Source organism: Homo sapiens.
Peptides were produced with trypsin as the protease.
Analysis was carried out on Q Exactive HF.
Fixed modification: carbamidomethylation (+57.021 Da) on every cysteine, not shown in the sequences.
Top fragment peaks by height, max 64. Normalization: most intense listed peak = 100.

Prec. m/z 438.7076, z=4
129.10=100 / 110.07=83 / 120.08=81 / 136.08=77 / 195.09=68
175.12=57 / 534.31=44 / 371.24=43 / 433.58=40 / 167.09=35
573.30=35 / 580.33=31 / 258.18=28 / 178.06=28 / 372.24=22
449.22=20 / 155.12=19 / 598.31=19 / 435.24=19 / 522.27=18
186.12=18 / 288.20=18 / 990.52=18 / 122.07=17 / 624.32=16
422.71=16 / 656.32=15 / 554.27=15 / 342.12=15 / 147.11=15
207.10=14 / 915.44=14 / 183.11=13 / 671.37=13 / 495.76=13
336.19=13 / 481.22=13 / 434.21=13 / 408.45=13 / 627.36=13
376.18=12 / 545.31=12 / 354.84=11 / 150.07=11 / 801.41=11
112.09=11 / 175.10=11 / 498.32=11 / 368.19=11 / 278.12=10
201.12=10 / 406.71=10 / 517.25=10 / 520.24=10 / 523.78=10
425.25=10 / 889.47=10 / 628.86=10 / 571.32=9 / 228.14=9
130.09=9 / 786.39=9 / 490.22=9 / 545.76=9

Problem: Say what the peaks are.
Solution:
110.07  imm(H)
112.09  imm(R-NH3)
120.08  imm(F)
136.08  imm(Y)
167.09  a2
175.12  y1
195.09  b2
278.12  b3-CH4SO
288.20  y2
336.19  y5-CH4SO²⁺
342.12  b3
368.19  y5²⁺
371.24  y3-CH4SO
422.71  precursor-CH4SO⁴⁺
434.21  b5-CH4SO
435.24  y3
481.22  y7-H2O²⁺
490.22  y7²⁺
522.27  y8-CH4SO²⁺
534.31  y4-CH4SO
545.76  y8-NH3²⁺
554.27  y8²⁺
598.31  y4
624.32  y10-CH4SO²⁺
656.32  y10²⁺
671.37  y5-CH4SO
786.39  y6-CH4SO
915.44  y7-CH4SO

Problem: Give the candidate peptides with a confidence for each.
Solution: {"GHM(ox)VGFKEDHYM(ox)LR": "near certain"}

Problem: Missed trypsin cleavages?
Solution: The number of missed sites is 1: after K7.

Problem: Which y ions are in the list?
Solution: y1, y2, y3, y4, y5, y7, y8 and y10.

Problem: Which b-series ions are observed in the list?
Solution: b2 and b3.

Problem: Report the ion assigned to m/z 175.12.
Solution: The peak at m/z 175.12 is assigned to y1, which represents the last residue (R), charge 1+.